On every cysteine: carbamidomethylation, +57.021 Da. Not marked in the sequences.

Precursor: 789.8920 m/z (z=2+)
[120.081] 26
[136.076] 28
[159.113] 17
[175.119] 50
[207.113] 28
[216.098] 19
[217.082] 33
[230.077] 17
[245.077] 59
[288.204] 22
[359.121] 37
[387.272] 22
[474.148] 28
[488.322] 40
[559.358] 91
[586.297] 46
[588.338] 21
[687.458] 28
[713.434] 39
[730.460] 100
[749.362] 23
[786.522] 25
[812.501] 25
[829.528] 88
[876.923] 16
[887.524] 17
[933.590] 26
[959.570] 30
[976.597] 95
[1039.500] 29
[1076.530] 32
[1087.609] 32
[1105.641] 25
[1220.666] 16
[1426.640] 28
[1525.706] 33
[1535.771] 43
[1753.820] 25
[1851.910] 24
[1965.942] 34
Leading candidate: DENDEFVK[Carbamyl]ATVIR
Probability: 0.90
Mods: carbamylation on K8
Elemental formula: C67H107N19O25
Error: +0.6 ppm
Intensity explained: 59%
Bond coverage: 11 of 12
Measured neutral mass: 1577.769 Da
Peak annotations: 175.12 -> y_1 +R; 288.20 -> y_2 +I; 387.27 -> y_3 +V; 488.32 -> y_4 +T; 559.36 -> y_5 +A; 730.46 -> y_6 +K[Carbamyl]; 829.53 -> y_7 +V; 976.60 -> y_8 +F; 1105.64 -> y_9 +E; 1220.67 -> y_10 +D; 245.08 -> b_2 +DE; 359.12 -> b_3 +N; 474.15 -> b_4 +D; 713.43 -> y_6-17; 812.50 -> y_7-17; 959.57 -> y_8-17; 217.08 -> a_2; 230.08 -> int ND; 120.08 -> immonium F

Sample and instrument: Biological source: Enterobacter cloacae. The study tests whether the membrane-permeabilizing enhancer NV716 lets oxadiazolone (OX) and cyclipostin/cyclophostin (CyC) inhibitors act on Enterobacter cloacae. It identifies their protein targets by click-chemistry activity-based protein profiling. Cultures were treated with alkyne probes iBPyneOX or CyC32yne plus NV716, or DMSO plus NV716 as the control. Biotin-clicked proteins were enriched on streptavidin and compared by label-free quantification. Recorded for this sample: strain: ATCC 23355; material: cell lysate; extract: streptavidin enrichment of click-labelled proteins. The digestion used trypsin. Spectrometer: Q Exactive Plus. The software merged each recognised isotope cluster into one peak at charge 1.